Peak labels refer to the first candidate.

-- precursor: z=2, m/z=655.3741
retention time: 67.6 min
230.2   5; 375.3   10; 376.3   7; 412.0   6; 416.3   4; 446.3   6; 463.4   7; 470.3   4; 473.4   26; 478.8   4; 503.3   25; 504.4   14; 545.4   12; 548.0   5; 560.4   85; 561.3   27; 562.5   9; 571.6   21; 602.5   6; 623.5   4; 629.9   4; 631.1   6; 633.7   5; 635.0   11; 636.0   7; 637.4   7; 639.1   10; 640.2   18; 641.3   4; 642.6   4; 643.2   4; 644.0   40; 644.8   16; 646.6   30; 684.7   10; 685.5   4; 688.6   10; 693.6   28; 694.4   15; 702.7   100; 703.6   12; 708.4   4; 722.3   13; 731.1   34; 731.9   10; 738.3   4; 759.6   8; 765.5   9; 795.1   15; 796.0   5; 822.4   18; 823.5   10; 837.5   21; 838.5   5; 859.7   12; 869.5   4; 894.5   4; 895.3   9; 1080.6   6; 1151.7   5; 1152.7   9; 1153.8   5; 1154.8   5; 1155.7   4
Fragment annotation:
y2: 473.4
y3: 602.5
y4: 765.5
b3: 545.4
b4: 708.4
b5: 837.5
parent-18^2+: 646.6
b5 M+1: 838.5
Best hit: (+229.16)-SLDYEPK(+229.16), probability 0.90
Molecular formula: C54[13C]8H98N10[15N]2O18
Calculated mass: 1308.7331 Da
Precursor mass error: +0.4 ppm
Intensity explained: 13%
Bond coverage: 3 of 6
Source protein: Zinc finger with KRAB and SCAN domains 5 (Zkscan5, F6SSC9)
Taxon: Mus musculus

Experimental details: Sample organism: Mus musculus. Proteolytic enzyme: trypsin. The spectra were recorded with CID fragmentation. Fragment masses are of low resolution, good to about 0.5 m/z.